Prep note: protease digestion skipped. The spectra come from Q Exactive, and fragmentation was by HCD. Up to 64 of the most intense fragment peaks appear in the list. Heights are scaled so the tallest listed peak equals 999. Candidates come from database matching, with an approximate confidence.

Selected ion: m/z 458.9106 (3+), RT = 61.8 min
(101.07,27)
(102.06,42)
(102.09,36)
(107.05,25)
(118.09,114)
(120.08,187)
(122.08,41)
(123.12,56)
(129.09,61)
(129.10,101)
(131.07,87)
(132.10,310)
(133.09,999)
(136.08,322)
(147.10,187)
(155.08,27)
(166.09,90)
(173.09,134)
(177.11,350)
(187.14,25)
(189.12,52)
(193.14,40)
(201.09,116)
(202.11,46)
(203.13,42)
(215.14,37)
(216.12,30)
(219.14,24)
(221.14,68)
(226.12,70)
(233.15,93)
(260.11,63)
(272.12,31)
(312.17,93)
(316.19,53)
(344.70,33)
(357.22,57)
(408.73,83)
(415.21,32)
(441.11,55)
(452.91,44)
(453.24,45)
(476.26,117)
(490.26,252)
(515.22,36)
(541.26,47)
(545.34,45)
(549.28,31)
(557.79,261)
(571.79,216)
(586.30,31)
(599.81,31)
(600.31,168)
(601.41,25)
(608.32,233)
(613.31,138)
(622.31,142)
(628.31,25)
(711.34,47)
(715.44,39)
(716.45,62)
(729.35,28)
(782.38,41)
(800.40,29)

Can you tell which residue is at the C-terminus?
Leucine or isoleucine (L/I).

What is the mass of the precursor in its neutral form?
1373.710 Da, found by subtracting 1.00728 from the m/z and multiplying the difference by 3.

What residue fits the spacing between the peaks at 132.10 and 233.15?
Spacing 101.05 -> threonine (T), residue mass 101.05.

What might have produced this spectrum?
{"REFVRQYYTL": "99%"}

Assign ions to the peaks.
136.08 -> immonium Y, 132.10 -> y1, 490.26 -> b7^2, 571.79 -> b8^2, 120.08 -> immonium F, 622.31 -> b9^2, 613.31 -> b9-H2O^2, 233.15 -> y2, 408.73 -> b6^2, 541.26 -> y4-H2O, 453.24 -> precursor-H2O^3 isotope, 452.91 -> precursor-H2O^3, 102.06 -> immonium E, 215.14 -> y2-H2O, 344.70 -> b5^2, 415.21 -> b3-H2O, 101.07 -> immonium Q